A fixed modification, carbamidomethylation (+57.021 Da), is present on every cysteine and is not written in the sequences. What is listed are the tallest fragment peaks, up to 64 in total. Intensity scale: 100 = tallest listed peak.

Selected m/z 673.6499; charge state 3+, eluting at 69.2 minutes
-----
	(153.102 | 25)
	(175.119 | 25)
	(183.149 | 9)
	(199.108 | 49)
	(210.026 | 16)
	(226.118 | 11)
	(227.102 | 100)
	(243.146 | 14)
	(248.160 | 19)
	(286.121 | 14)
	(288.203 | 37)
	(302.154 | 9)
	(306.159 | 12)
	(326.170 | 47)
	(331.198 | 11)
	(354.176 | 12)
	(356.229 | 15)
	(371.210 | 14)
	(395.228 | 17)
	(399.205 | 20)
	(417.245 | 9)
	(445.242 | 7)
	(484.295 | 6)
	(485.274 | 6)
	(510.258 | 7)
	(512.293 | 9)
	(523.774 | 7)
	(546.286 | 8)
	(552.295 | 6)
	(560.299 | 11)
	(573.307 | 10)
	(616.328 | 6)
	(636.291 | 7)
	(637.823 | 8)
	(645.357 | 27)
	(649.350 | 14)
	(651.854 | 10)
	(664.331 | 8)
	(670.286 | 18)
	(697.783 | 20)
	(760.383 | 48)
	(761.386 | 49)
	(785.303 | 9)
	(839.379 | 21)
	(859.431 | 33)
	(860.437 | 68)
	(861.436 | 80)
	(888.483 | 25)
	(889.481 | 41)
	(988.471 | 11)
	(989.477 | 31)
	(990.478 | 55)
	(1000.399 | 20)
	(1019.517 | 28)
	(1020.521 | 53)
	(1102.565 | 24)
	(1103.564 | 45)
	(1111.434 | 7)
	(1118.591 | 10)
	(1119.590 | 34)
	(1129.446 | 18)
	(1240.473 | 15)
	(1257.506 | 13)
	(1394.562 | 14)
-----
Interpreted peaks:
- 183.15: a2+
- 248.16: y2+
- 286.12: internal-PMG
- 302.15: internal-MGL
- 371.21: a4+
- 395.23: y3+
- 399.21: b4+
- 484.30: a5+
- 510.26: y4+
- 512.29: b5+
- 649.35: internal-PMGLIH
- 670.29: y5+
- 697.78: y11++
- 785.30: y6+
- 839.38: y14++
- 1000.40: y8+
- 1102.57: b10-H2O+
- 1103.56: b10-NH3+
- 1111.43: y9-H2O+
- 1129.45: y9+
- 1240.47: y10-NH3+
- 1257.51: y10+
- 1394.56: y11+
What it could be:
- IPMGLIHQETNDCDFTK (0.99)
Mods: only the fixed ones; Chemical formula: C86H135N23O29S2; Theoretical neutral mass: 2017.9237 Da; Matched intensity: 25%; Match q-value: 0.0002; Order taken from the database: I1-M3, T10-N11, T16-K17

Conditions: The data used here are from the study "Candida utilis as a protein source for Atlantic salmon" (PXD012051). The specimen is from Salmo salar. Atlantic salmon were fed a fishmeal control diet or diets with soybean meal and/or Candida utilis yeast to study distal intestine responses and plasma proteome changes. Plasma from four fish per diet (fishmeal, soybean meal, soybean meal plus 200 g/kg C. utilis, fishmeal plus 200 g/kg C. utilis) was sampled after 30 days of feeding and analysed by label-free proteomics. Sample details: material: blood plasma. The proteins underwent trypsin digestion. The mass spectrometer used for acquisition was Q Exactive.